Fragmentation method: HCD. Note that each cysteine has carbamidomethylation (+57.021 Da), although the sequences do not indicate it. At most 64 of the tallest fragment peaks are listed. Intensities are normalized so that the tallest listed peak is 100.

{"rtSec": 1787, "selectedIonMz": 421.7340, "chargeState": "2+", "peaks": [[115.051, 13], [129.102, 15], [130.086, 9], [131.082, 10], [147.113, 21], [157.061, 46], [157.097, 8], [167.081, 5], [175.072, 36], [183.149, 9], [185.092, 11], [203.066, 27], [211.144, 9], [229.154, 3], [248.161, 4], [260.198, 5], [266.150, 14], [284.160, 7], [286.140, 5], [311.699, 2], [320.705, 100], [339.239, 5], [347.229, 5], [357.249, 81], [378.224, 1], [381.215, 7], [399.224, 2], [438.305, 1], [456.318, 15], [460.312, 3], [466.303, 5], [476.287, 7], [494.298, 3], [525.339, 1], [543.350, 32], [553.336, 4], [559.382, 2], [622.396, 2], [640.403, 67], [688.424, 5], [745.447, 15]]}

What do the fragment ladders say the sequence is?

For the precursor at m/z 421.7340 in charge state 2+, the neutral mass is 841.453 Da.

Reading from the C-terminal end, the y series starts at water plus a proton (19.018):
y1 147.113: +128.095 = K
y2 260.198: +113.085 = L/I
y3 357.249: +97.051 = P
y4 456.318: +99.069 = V
y5 543.350: +87.032 = S
y6 640.403: +97.053 = P
What remains between the final y ion and the whole peptide (MH+)? 202.06 = a gap (could be A + M, or D + S, in either order)

Result: [202.06]PSVPLK, incomplete where a mass is shown. L = Leu or Ile.

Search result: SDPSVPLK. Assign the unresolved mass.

202.06 Da is SD, whose residues add up to 202.059.
Whole peptide: calculated 841.455 Da, measured 841.453.

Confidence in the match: secure
Marked peaks: 320.71 (y6++), 357.25 (y3), 640.40 (y6), 175.07 (a2), 543.35 (y5), 203.07 (b2), 147.11 (y1), 129.10 (y1-H2O), 456.32 (y4), 266.15 (int PSV-H2O), 185.09 (int PS), 130.09 (y1-NH3), 211.14 (int PL), 183.15 (int PL-CO), 157.10 (int PS-CO), 284.16 (int PSV), 381.22 (int PSVP), 260.20 (y2), 167.08 (int PS-H2O), 339.24 (y3-H2O), 494.30 (int PSVPL), 622.40 (y6-H2O), 311.70 (y6-H2O++), 525.34 (y5-H2O), 438.31 (y4-H2O)